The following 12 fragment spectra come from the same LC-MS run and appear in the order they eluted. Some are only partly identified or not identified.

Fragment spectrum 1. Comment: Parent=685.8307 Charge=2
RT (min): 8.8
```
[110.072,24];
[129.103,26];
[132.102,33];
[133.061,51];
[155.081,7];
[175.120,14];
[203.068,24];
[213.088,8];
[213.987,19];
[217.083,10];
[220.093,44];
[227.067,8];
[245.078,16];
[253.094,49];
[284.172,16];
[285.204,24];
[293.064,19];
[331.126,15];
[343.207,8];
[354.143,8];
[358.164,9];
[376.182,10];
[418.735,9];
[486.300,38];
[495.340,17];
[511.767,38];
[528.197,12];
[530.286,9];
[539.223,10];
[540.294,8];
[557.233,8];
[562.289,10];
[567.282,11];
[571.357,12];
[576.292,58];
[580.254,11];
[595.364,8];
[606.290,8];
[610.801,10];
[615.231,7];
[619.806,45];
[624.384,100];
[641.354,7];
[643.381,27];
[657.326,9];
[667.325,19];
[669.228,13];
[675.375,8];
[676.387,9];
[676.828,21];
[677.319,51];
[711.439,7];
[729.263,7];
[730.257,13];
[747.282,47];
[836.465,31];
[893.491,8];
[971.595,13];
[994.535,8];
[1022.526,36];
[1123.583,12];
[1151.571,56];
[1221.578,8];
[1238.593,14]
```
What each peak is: y1 at 133.061, y2 at 220.093, y7 at 747.282, b2 at 285.204, b4 at 495.340, b5 at 624.384, b7 at 836.465, b7 2+ at 418.735, b8 at 893.491, b9 at 1022.526, b9 2+ at 511.767, b10 at 1151.571, b10 2+ at 576.292, b11 2+ at 619.806, y2-NH3 at 203.068, y3-H2O at 331.126, y7-NH3 at 730.257, b10-H2O 2+ at 567.282, b11-NH3 at 1221.578, b11-H2O 2+ at 610.801, a9 at 994.535, a10 at 1123.583, precursor-H2O 2+ at 676.828, precursor-NH3 2+ at 677.319, internal PD at 213.088, internal ES at 217.083, internal PDGEE at 528.197, internal PDGEES at 615.231
Assignment: RKPLEPDGEESN
Posterior probability: 0.99
Could also be: none in contention
Matched intensity: 60%
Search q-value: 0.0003
Protein match: Cationic amino acid transporter 2 family protein (zgc:175280, A9JTI3)
Termini: one end was not made by the enzyme
Order not shown by the fragments: R1-K2, P3-L4, P6-D7

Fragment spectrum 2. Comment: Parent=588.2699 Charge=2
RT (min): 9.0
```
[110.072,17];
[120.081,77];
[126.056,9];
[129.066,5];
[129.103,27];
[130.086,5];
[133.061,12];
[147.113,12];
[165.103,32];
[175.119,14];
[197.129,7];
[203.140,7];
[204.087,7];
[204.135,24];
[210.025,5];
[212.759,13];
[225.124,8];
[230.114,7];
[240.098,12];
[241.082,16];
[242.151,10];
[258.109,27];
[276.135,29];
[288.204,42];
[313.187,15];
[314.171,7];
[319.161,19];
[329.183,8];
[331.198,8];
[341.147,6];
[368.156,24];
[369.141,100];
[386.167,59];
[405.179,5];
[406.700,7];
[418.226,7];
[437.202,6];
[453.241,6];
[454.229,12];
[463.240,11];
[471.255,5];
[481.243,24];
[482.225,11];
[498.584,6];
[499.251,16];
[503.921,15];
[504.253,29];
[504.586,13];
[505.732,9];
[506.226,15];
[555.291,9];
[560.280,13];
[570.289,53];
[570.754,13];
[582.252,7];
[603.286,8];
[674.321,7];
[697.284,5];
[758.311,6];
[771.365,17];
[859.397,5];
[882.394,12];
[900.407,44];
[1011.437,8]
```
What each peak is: y1 at 147.113, y2 at 204.135, y3 at 319.161, y4 at 418.226, y5 at 555.291, y7 at 771.365, y8 at 900.407, b2 at 276.135, b3 at 405.179, b6 at 758.311, y1-H2O at 129.103, y1-NH3 at 130.086, y8-H2O at 882.394, y9-NH3 at 1011.437, y9-H2O 2+ at 505.732, y9-NH3 2+ at 506.226, Imm-H at 110.072, Imm-F at 120.081
Assignment: FQESEHVN(deam)GK
Posterior probability: 0.98
Could also be: none in contention
Matched intensity: 32%
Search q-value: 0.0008
Protein match: Activated leukocyte cell adhesion molecule b (alcamb, F1QE54)
Order not shown by the fragments: F1-Q2, S4-E5

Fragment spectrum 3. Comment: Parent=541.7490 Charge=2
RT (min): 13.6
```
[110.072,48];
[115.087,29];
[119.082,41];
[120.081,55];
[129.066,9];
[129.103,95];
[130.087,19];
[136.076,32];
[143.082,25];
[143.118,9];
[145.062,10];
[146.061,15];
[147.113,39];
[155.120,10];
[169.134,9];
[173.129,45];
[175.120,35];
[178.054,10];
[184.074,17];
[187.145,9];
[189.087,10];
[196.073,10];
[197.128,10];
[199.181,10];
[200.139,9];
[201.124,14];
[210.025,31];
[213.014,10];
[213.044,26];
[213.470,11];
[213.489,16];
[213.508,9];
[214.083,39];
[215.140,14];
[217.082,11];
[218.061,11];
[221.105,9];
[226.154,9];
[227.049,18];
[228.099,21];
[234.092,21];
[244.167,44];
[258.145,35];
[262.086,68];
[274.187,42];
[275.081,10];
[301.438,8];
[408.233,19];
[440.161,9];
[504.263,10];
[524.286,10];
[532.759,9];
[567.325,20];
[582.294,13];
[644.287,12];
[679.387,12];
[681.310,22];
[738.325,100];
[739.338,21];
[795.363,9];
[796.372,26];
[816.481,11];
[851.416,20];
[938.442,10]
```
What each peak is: y1 at 147.113, y2 at 244.167, y5 at 681.310, y6 at 738.325, y7 at 851.416, y8 at 938.442, b2 at 145.062, y1-H2O at 129.103, y1-NH3 at 130.087, y2-H2O at 226.154, b3-H2O at 214.083, internal SLG at 258.145, Imm-Y at 136.076
Assignment: GSSLGC(cam)NYPK
Posterior probability: 0.99
Could also be: none in contention
Matched intensity: 33%
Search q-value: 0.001
Protein match: pancreatic elastase II (ela2, F1Q5I4)
Termini: one end was not made by the enzyme
Order not shown by the fragments: G1-S2, C6-Y8

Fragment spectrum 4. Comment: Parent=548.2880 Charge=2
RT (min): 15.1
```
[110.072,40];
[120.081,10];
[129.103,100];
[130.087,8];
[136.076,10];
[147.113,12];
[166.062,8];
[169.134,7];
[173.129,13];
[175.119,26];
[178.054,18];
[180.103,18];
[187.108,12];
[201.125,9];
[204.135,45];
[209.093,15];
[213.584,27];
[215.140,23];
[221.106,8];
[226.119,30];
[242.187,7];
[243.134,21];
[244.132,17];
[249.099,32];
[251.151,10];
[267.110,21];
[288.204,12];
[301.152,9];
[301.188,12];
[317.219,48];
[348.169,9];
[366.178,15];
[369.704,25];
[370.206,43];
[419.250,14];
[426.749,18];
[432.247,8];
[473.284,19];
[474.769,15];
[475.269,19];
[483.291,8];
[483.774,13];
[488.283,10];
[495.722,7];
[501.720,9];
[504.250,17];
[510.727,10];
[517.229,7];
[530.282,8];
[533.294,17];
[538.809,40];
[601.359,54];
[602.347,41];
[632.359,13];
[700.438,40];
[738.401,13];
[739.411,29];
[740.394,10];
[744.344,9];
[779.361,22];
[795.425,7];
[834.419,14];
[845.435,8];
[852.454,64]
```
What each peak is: -
Assignment: no peptide assigned

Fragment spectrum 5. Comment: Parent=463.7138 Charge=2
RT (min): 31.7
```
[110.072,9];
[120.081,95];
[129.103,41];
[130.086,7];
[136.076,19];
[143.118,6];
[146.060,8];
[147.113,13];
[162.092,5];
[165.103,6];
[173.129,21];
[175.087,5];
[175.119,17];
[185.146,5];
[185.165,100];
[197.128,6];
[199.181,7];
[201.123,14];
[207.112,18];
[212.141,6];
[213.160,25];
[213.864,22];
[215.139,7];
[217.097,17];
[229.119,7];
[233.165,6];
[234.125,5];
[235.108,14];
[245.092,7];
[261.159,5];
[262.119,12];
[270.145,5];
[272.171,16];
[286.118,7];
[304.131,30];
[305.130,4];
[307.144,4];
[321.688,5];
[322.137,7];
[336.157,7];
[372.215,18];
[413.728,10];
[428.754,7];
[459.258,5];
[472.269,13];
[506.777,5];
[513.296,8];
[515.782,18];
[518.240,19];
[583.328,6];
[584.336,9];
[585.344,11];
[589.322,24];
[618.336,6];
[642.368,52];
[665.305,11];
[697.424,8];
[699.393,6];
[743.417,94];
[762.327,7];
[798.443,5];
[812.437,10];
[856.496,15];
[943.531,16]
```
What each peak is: y1 at 147.113, y2 at 307.144, y4 at 518.240, y5 at 665.305, b2 at 262.119, y1-H2O at 129.103, y1-NH3 at 130.086, y6-NH3 at 762.327, b2-NH3 at 245.092, a2 at 234.125, Imm-F at 120.081
Assignment: FNFPNC(cam)K
Posterior probability: 0.70
Could also be: none in contention

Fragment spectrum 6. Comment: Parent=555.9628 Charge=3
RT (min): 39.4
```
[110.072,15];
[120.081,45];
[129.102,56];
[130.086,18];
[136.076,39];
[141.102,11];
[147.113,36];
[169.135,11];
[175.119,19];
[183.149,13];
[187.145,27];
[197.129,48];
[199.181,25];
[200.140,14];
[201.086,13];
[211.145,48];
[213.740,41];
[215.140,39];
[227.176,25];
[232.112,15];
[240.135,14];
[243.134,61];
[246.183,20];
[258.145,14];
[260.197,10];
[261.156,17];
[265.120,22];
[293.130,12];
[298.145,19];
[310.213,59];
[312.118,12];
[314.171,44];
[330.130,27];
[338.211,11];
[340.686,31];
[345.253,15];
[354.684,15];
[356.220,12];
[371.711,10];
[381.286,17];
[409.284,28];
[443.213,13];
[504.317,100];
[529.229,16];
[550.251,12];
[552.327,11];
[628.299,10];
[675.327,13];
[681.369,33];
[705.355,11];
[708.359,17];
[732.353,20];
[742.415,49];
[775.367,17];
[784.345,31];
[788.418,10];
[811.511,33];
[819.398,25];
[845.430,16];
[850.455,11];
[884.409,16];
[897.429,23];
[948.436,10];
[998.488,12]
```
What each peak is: y1 at 147.113, y2 at 261.156, y6 at 732.353, y7 at 845.430, b5 2+ at 298.145, b6 at 708.359, b6 2+ at 354.684, y1-H2O at 129.102, y1-NH3 at 130.086, Imm-H at 110.072
Assignment: RHPM(ox)GLIIALD(cam)DNK
Posterior probability: 0.20
Could also be: RHPM(ox)GLIIALDD(cam)NK (0.20)
The site of the modification is ambiguous.

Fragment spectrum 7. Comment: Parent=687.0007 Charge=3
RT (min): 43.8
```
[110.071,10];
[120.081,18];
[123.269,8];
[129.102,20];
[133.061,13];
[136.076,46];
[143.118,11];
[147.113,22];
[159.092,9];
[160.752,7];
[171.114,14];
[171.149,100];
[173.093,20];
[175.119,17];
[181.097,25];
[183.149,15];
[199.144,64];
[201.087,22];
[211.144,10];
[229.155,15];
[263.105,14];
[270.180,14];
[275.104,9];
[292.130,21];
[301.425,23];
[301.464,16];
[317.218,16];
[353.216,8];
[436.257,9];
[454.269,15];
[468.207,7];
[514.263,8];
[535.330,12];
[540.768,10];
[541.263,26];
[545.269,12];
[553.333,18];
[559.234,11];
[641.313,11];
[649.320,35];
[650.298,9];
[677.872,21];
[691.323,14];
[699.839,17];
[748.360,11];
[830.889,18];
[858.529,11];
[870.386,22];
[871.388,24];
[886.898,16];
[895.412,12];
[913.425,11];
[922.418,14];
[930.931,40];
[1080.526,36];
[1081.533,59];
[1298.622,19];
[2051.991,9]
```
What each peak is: y1 at 147.113, y3 at 317.218, y12 2+ at 649.320, y13 2+ at 699.839, y15 2+ at 830.889, y16 2+ at 895.412, y17 2+ at 930.931, b2 at 199.144, b3 at 270.180, y1-H2O at 129.102, y13-NH3 2+ at 691.323, y14-H2O 2+ at 748.360, y16-NH3 2+ at 886.898, y17-NH3 2+ at 922.418, a2 at 171.149, Imm-H at 110.071, Imm-F at 120.081, Imm-W at 159.092
Assignment: VVAEFDTP(ox)GHTQSWGNGIK
Posterior probability: 0.30
Could also be: none in contention

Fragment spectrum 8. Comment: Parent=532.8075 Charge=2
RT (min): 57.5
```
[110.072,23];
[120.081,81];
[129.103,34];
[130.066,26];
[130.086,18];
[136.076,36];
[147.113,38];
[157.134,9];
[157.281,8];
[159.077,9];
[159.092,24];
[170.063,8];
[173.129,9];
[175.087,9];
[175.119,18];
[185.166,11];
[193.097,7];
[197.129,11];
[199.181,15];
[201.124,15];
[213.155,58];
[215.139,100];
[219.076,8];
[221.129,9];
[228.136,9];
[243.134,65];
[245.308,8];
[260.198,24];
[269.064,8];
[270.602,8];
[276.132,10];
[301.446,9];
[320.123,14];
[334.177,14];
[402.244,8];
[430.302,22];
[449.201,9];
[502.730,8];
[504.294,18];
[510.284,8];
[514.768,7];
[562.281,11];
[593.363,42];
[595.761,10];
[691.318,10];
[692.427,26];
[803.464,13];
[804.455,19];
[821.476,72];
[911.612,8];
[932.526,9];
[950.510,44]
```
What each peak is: y1 at 147.113, y2 at 260.198, y4 at 430.302, y5 at 593.363, y6 at 692.427, y7 at 821.476, y8 at 950.510, b2 at 243.134, b6 at 691.318, y1-H2O at 129.103, y1-NH3 at 130.086, y7-H2O at 803.464, y7-NH3 at 804.455, y7-H2O 2+ at 402.244, y8-H2O at 932.526, a2 at 215.139, internal YGL at 334.177, internal EVYG at 449.201, Imm-Y at 136.076
Assignment: LEEVYGLLK via the M+1 peak
Posterior probability: 0.99
Could also be: none in contention
Matched intensity: 55%
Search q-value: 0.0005
Protein match: Ectonucleotide pyrophosphatase/phosphodiesterase family member 5 isoform X1 (enpp5, A0ACD6B7X4)
Order not shown by the fragments: none

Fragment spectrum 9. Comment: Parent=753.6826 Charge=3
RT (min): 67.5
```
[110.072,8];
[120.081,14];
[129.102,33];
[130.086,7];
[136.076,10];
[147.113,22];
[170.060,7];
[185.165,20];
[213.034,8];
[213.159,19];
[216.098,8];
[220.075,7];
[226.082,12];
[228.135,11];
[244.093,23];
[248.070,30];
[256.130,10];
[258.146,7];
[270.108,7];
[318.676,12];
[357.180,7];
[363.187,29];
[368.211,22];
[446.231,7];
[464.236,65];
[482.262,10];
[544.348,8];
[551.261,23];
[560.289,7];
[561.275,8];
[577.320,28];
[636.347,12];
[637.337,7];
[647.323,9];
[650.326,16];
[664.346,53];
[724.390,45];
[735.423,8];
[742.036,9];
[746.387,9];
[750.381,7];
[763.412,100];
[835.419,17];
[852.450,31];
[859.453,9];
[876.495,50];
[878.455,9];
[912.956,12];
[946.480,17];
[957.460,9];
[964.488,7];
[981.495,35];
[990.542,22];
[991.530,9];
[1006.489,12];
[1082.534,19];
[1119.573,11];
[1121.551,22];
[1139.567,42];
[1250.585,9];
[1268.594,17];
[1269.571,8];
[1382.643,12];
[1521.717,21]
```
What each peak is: y1 at 147.113, y4 at 482.262, y7 at 859.453, y8 at 946.480, y13 at 1521.717, b2 at 248.070, y1-H2O at 129.102, y1-NH3 at 130.086, a2 at 220.075, Imm-F at 120.081, Imm-Y at 136.076
Assignment: SC(cam)VDFKPYEGESTYISFTK via the M+1 peak
Posterior probability: 0.90
Could also be: none in contention
Matched intensity: 16%
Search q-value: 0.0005
Protein match: Meprin A subunit (mep1a.2, B3DKP9)
Order not shown by the fragments: S1-C2, V3-K6, P7-E11, T13-I15, S16-T18

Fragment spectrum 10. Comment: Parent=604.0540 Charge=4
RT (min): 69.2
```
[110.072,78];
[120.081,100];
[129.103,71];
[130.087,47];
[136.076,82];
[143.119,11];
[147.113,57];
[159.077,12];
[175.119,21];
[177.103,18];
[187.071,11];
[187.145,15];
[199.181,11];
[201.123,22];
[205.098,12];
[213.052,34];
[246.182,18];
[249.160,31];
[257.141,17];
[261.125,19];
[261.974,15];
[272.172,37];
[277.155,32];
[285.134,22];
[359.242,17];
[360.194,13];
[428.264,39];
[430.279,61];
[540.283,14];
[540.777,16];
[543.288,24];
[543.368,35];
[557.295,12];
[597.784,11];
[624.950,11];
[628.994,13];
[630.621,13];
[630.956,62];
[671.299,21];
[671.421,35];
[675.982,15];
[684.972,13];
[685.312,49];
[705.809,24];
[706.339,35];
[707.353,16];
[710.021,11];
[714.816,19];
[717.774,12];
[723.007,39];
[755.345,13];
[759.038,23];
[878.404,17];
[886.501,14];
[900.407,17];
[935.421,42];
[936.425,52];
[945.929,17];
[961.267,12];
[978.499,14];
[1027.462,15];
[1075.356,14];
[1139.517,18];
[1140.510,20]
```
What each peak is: y1 at 175.119, y3 at 359.242, y4 at 430.279, y5 at 543.368, y7 at 671.421, b10 2+ at 597.784, b11 2+ at 671.299, b12 2+ at 714.816, b16 2+ at 900.407, b12-H2O 2+ at 705.809, b13-H2O 2+ at 755.345, Imm-H at 110.072, Imm-Y at 136.076
Assignment: YDLAAH(cam)HSELM(ox)SVSQGAIAALR
Posterior probability: 0.10
Could also be: YDLAAHH(cam)SELM(ox)SVSQGAIAALR (0.10); YD(cam)LAAHHSELM(ox)SVSQGAIAALR (0.05); YDLAAHHSE(cam)LM(ox)SVSQGAIAALR (0.05)
The site of the modification is ambiguous.

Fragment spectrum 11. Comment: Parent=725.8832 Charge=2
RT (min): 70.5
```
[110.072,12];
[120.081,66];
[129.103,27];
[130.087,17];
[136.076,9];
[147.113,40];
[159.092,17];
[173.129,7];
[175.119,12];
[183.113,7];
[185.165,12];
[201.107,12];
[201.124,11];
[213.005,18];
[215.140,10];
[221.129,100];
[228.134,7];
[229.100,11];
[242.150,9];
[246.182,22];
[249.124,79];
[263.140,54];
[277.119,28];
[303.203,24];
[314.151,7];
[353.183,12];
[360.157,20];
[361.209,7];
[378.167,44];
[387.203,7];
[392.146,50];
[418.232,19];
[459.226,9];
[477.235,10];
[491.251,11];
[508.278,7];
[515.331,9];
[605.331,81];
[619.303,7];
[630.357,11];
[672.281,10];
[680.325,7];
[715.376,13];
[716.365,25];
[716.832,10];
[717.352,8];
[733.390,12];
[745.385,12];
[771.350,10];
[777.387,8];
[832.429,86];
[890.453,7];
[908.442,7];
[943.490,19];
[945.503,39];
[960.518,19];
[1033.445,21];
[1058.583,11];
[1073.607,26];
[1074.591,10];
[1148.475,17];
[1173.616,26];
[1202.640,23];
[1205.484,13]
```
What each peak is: y1 at 147.113, y2 at 246.182, y3 at 361.209, y4 at 508.278, y5 at 605.331, y6 at 733.390, y8 at 960.518, y9 at 1073.607, y10 at 1202.640, b2 at 249.124, b3 at 378.167, b4 at 491.251, b8 at 943.490, y1-H2O at 129.103, y1-NH3 at 130.087, y6-H2O at 715.376, y6-NH3 at 716.365, b3-H2O at 360.157, a2 at 221.129, internal QV at 228.134, internal LQ at 242.150, internal FE at 277.119, internal PFDV at 459.226, Imm-F at 120.081
Assignment: TFELQVQPFDVK
Posterior probability: 0.99
Could also be: none in contention
Matched intensity: 52%
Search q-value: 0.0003
Protein match: Lysosomal-associated membrane protein 2 (lamp2, A0A2R8Q0I4)
Termini: one end was not made by the enzyme
Order not shown by the fragments: T1-F2, Q5-V6

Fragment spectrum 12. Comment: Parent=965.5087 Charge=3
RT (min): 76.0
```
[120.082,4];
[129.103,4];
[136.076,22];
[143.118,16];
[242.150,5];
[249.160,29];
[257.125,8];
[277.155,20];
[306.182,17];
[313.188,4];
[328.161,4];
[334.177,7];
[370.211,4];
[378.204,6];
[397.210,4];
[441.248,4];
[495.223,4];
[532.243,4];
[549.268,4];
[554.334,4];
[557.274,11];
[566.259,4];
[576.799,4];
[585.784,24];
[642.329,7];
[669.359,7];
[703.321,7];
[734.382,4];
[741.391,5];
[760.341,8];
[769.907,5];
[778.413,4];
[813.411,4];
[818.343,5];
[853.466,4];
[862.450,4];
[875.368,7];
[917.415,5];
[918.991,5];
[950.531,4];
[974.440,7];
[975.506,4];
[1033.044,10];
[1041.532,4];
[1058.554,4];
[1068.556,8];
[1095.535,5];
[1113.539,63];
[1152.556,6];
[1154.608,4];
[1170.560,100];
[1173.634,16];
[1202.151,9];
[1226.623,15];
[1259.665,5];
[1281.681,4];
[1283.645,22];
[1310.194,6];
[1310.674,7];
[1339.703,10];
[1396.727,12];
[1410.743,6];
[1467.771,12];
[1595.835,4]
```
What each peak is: y4 at 495.223, y5 at 566.259, y6 at 760.341, y7 at 875.368, y8 at 974.440, y10 at 1170.560, y10 2+ at 585.784, y11 at 1283.645, y11 2+ at 642.329, y12 at 1396.727, y13 at 1467.771, y13 2+ at 734.382, y14 at 1595.835, y15 2+ at 862.450, y16 2+ at 918.991, y18 2+ at 1033.044, y19 2+ at 1068.556, y21 2+ at 1173.634, y22 2+ at 1202.151, b2 at 277.155, b3 at 378.204, b5 at 549.268, b10 at 1058.554, y1-H2O at 129.103, y10-H2O at 1152.556, b5-NH3 at 532.243, b7-H2O at 741.391, b8-NH3 at 813.411, b10-NH3 at 1041.532, b11-NH3 at 1154.608, b12-H2O at 1281.681, b13-NH3 at 1410.743, a2 at 249.160, internal LQ at 242.150, internal QQ at 257.125, internal QAL at 313.188, internal QQA at 328.161, internal LQQ at 370.211, internal PLAD at 397.210, internal LQQA at 441.248, Imm-Y at 136.076
Assignment: LYTNGPLADILQQALLPVVDH(cam)ATC(cam)SK
Posterior probability: 0.45
Could also be: LYTNGPLADILQQALLPVVD(cam)HATC(cam)SK (0.25)
The site of the modification is ambiguous.

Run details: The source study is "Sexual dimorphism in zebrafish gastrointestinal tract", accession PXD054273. Organism of origin: Danio rerio. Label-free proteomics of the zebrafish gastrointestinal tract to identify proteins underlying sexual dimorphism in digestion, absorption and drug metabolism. Recorded for this sample: material: gastrointestinal tract. The proteins had been digested by trypsin. Mass spectrometer Q Exactive HF, fragmentation HCD.